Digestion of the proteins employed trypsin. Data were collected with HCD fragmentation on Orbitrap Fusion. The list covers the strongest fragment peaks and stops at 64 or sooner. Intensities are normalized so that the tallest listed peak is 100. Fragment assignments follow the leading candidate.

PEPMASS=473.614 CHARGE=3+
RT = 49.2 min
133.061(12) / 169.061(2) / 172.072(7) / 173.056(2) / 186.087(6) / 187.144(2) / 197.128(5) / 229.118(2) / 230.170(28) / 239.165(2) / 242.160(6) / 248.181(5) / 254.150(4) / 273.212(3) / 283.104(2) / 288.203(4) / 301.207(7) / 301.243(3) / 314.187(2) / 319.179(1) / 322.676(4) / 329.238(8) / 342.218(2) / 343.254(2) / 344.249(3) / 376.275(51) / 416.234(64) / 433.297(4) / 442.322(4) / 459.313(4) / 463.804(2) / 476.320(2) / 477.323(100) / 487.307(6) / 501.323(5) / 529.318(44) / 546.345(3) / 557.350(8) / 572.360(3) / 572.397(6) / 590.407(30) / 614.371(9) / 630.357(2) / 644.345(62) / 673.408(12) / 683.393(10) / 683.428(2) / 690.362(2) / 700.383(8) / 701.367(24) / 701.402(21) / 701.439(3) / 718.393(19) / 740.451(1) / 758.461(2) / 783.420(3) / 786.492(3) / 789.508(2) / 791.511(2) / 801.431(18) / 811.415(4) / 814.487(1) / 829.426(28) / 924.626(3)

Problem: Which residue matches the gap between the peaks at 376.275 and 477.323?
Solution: The two peaks differ by 101.048; this matches threonine (T), residue mass 101.048.

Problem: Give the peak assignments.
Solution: 376.28: y(1) +K(tmt) | 477.32: y(2) +T | 239.17: y(2)(2+) | 590.41: y(3) +L | 301.21: b(1) +(tmt)-A | 416.23: b(2) +D | 529.32: b(3) +L | 644.35: b(4) +D | 701.37: b(5) +G | 829.43: b(6) +Q | 459.31: y(2)-H2O | 572.40: y(3)-H2O | 701.44: y(4)-NH3 | 758.46: y(5)-NH3 | 811.42: b(6)-H2O | 273.21: a(1) | 501.32: a(3) | 801.43: a(6) | 173.06: int DG | 186.09: int GQ | 229.12: int DL | 230.17: intact tag

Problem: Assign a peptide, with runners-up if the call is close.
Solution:
1) (tmt)-ADLDGQLTK(tmt) (99%)

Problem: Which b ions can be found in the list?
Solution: b1, b2, b3, b4, b5 and b6.

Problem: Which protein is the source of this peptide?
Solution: Thioredoxin-2 (Trx2, Q9V429), residues 9 to 17.

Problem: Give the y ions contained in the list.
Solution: y1, y2 and y3.

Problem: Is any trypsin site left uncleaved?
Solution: No missed sites.